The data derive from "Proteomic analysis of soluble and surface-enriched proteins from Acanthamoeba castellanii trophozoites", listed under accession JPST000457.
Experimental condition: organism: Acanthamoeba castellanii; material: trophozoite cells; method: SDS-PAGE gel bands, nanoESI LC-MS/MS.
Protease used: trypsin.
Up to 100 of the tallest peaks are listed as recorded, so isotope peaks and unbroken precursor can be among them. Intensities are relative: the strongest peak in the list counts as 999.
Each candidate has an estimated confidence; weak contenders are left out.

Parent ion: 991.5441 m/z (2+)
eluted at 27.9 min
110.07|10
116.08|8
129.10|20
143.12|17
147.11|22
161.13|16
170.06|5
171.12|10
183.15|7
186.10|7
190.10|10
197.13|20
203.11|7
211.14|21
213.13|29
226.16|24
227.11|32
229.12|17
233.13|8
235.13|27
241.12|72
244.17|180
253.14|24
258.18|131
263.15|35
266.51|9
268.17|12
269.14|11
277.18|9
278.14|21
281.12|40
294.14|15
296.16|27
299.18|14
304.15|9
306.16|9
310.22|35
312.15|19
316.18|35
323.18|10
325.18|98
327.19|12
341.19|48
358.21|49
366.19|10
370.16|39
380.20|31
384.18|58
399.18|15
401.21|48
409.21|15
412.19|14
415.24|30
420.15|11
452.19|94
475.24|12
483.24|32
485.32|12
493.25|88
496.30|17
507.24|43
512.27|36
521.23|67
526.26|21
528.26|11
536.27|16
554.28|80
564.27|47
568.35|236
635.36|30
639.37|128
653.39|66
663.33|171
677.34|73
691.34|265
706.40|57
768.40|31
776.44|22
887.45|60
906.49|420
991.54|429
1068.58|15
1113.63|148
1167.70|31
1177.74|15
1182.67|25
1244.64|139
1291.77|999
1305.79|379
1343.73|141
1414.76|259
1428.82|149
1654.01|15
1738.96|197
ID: VAPE[Methyl]E[Methyl]HPVLLTEAPLNPK
Conf.: moderate, 80%
Lower-ranked matches: VAPE[Methyl]E[Methyl]HPVILTEAPLNPK - very weak, 10%
Matched peaks (first sequence): 1291.77 y12, 991.54 p^2+, 906.49 y16^2+, 691.34 b6, 1414.76 b13, 568.35 y5, 1738.96 b16, 244.17 y2, 1428.82 y13, 1113.63 b10, 1343.73 b12, 639.37 y6, 325.18 int. PLN, 554.28 b5, 241.12 int. PE[Methyl], 521.23 int. PE[Methyl]E[Methyl]H, 653.39 int. PVLLTE, 887.45 b8, 706.40 y13-NH3^2+, 358.21 y3, 341.19 y3-NH3, 147.11 y1, 211.14 int. PL, 129.10 y1-H2O, 197.13 int. PV, 143.12 a2, 536.27 b5-H2O, 399.18 int. TEAP, 171.12 b2, 183.15 int. PL-CO